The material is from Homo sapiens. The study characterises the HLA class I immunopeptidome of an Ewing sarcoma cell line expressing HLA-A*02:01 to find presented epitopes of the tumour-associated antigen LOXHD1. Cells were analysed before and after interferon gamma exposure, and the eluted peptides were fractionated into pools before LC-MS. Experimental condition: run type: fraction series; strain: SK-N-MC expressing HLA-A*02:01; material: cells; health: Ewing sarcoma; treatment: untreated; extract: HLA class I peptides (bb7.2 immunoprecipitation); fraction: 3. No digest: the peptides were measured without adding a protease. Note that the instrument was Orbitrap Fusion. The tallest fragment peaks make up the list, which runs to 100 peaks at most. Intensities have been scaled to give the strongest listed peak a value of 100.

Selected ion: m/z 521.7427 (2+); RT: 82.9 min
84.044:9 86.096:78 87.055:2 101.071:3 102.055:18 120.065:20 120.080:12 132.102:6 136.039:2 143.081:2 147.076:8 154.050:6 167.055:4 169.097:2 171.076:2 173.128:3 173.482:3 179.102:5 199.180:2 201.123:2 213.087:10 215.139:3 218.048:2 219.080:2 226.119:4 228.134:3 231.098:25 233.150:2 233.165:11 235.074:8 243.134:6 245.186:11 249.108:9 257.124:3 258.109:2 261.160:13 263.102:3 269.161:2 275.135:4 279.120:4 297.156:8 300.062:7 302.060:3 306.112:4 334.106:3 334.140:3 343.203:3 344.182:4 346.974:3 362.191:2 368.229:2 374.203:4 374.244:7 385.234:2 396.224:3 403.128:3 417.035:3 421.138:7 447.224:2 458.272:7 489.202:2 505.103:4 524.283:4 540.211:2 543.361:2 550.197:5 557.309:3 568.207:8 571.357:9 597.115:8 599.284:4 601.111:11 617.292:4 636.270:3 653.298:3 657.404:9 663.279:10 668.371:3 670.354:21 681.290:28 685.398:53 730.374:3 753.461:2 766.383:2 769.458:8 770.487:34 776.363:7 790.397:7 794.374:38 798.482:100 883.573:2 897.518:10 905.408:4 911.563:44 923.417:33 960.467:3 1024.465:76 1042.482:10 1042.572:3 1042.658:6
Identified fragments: 120.065 (y1 +T), 249.108 (y2 +E), 362.191 (y3 +L), 235.074 (b2 +SM[Oxidation]), 306.112 (b3 +A), 421.138 (b4 +D), 568.207 (b5 +F), 681.290 (b6 +L), 794.374 (b7 +L), 923.417 (b8 +E), 102.055 (y1-H2O), 231.098 (y2-H2O), 344.182 (y3-H2O), 790.397 (y7-H2O), 171.076 (b2-CH4SO), 403.128 (b4-H2O), 550.197 (b5-H2O), 617.292 (b6-CH4SO), 663.279 (b6-H2O), 730.374 (b7-CH4SO), 776.363 (b7-H2O), 905.408 (b8-H2O), 540.211 (a5), 653.298 (a6), 766.383 (a7), 334.106 (internal M[Oxidation]AD), 334.140 (internal ADF), 374.244 (internal FLL), 447.224 (internal ADFL), 84.044 (immonium E-H2O), 86.096 (immonium L/I), 120.080 (immonium F)
Leading candidate: SM[Oxidation]ADFLLET
P(correct): 99%
Formula: C45H71N9O17S
Error: +1.9 ppm
Explained intensity: 38%
Bond coverage: 7 of 8
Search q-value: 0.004
Protein: HAUS augmin-like complex subunit 6 (HAUS6, Q7Z4H7)